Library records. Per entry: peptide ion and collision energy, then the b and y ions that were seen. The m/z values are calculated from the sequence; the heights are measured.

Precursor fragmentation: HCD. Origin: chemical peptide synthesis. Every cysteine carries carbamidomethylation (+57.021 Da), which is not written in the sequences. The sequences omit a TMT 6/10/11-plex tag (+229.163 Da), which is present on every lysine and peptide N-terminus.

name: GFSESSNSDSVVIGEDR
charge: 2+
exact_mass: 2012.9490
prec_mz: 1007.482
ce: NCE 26
peak_list:
  874.463: 9999  # y8
  175.119: 7597  # y1
  1140.501: 6601  # b9
  290.146: 4099  # y2
  650.335: 3300  # b4
  476.210: 3000  # y4
  434.260: 2300  # b2
  589.294: 1899  # y5
  688.362: 1400  # y6
  287.192: 1300  # b1
  1364.629: 1300  # y13
  521.292: 1200  # b3
  1425.670: 1200  # b12
  737.367: 1100  # b5
  1326.601: 1100  # b11
  1538.754: 1100  # b13
  989.490: 1000  # y9
  938.442: 900  # b7
  824.399: 700  # b6
  1076.522: 600  # y10
  1277.597: 600  # y12
  1025.474: 500  # b8
  1227.533: 500  # b10
  1580.703: 500  # y15
  1724.818: 500  # b15
  1839.845: 500  # b16
  1190.565: 400  # y11
  419.188: 300  # y3
  787.431: 300  # y7
  1493.671: 300  # y14

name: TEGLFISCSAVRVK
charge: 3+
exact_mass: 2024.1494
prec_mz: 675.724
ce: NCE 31
peak_list:
  783.455: 9999  # y12^2
  376.276: 9740  # y1
  777.434: 8461  # b5
  847.977: 7050  # y13^2
  460.260: 5126  # b2
  630.366: 5126  # b4
  475.344: 4487  # y2
  698.403: 4487  # y10^2
  890.518: 4487  # b6
  331.218: 3332  # b1
  775.914: 3205  # b12^2
  1135.646: 2949  # y8
  568.326: 2435  # y8^2
  825.448: 2435  # b13^2
  624.868: 2179  # y9^2
  977.551: 1922  # b7
  754.945: 1538  # y11^2
  517.282: 1282  # b3
  1248.730: 1282  # y9
  524.810: 1153  # y7^2
  888.583: 1153  # y6
  1048.614: 1025  # y7
  1295.650: 897  # b10
  1395.798: 897  # y10
  401.279: 769  # y5^2
  316.226: 513  # y3^2
  1224.613: 513  # b9
  730.514: 384  # y4
  365.760: 256  # y4^2

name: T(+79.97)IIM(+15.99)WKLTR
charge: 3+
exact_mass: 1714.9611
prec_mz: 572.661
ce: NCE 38
peak_list:
  175.119: 9999  # y1
  411.184: 3999  # b1
  466.798: 3000  # y5^2
  637.352: 2600  # b3
  653.399: 1999  # y8^2
  596.857: 1500  # y7^2
  373.758: 1200  # y4^2
  524.268: 1100  # b2
  276.167: 1000  # y2
  389.251: 1000  # y3
  664.366: 900  # b6^2
  784.388: 500  # b4
  746.509: 400  # y4
  771.432: 400  # b8^2

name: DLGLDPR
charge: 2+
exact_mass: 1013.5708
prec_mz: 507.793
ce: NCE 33
peak_list:
  272.172: 9999  # y2
  743.414: 3100  # b5
  175.119: 800  # y1
  345.197: 400  # b1
  458.281: 100  # b2
  515.303: 100  # b3
  628.387: 100  # b4

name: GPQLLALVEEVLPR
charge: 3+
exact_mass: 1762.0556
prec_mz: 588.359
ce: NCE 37
peak_list:
  625.387: 9999  # b4
  809.508: 8197  # b6
  742.409: 5600  # y6
  272.172: 4599  # y2
  512.303: 4299  # b3
  841.478: 4099  # y7
  922.592: 3501  # b7
  613.367: 3401  # y5
  738.471: 3000  # b5
  484.324: 2600  # y4
  626.387: 2199  # y11^2
  1025.599: 2199  # y9
  954.562: 1600  # y8
  175.119: 1500  # y1
  385.256: 1500  # y3
  513.303: 700  # y9^2

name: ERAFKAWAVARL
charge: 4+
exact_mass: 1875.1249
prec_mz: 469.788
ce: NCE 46
peak_list:
  529.346: 9999  # y5
  449.936: 6967  # b7^3
  674.401: 6816  # b7^2
  458.309: 6664  # y4
  258.161: 6513  # b2^2
  733.419: 5454  # b4
  473.615: 4545  # b8^3
  387.910: 4243  # b6^3
  581.361: 3940  # b6^2
  359.240: 3789  # y3
  715.425: 3789  # y6
  709.919: 3635  # b8^2
  786.462: 3635  # y7
  506.647: 3332  # y11^3
  582.351: 2878  # b11^3
  359.213: 2727  # b1
  681.416: 2575  # y10^2
  288.203: 1970  # y2
  364.231: 1666  # b5^3
  572.364: 1666  # y8^2
  132.102: 1212  # y1
  759.467: 1212  # y11^2
  293.679: 1061  # b3^2

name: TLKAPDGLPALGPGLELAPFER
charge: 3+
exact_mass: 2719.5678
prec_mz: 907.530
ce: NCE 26
peak_list:
  627.895: 9999  # b8^2
  542.842: 9198  # b6^2
  768.482: 7699  # b11^2
  796.992: 6201  # b12^2
  733.904: 4899  # y14^2
  1185.626: 4199  # y11
  711.940: 3899  # b10^2
  1128.605: 2800  # y10
  1466.800: 2800  # y14
  1254.782: 2500  # b8
  1636.906: 1700  # y16
  564.806: 1500  # y10^2
  548.283: 1400  # y4
  995.093: 1400  # b16^2
  1087.153: 1200  # b18^2
  676.421: 1100  # b9^2
  732.404: 1000  # y6
  861.446: 1000  # y7
  436.802: 900  # b4^2
  593.317: 900  # y11^2
  619.320: 900  # y5
  930.572: 900  # b15^2
  1051.635: 900  # b17^2
  175.119: 800  # y1
  1298.710: 700  # y12
  1273.735: 600  # b21^2
  874.030: 500  # b14^2
  1369.747: 500  # y13
  1592.978: 500  # b12
  571.353: 400  # b7^2
  649.859: 400  # y12^2
  872.597: 400  # b4
  401.284: 300  # b3^2
  974.531: 300  # y8
  1031.552: 300  # y9
  1084.677: 300  # b6
  1195.686: 300  # y21^2
  1422.872: 300  # b10
  1535.956: 300  # b11
  331.218: 200  # b1
  444.302: 200  # b2
  790.446: 200  # y15^2
  845.519: 200  # b13^2
  226.119: 100  # y3^2

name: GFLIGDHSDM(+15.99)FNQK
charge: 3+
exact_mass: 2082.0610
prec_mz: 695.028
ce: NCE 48
peak_list:
  434.260: 9999  # b2
  547.344: 8500  # b3
  832.477: 4899  # b6
  287.192: 4499  # b1
  376.276: 4399  # y1
  660.428: 1999  # b4
  504.334: 1300  # y2
  618.377: 1100  # y3
  717.450: 1100  # b5
  485.271: 900  # b7^2
  586.301: 600  # b9^2
  765.446: 400  # y4
  528.787: 200  # b8^2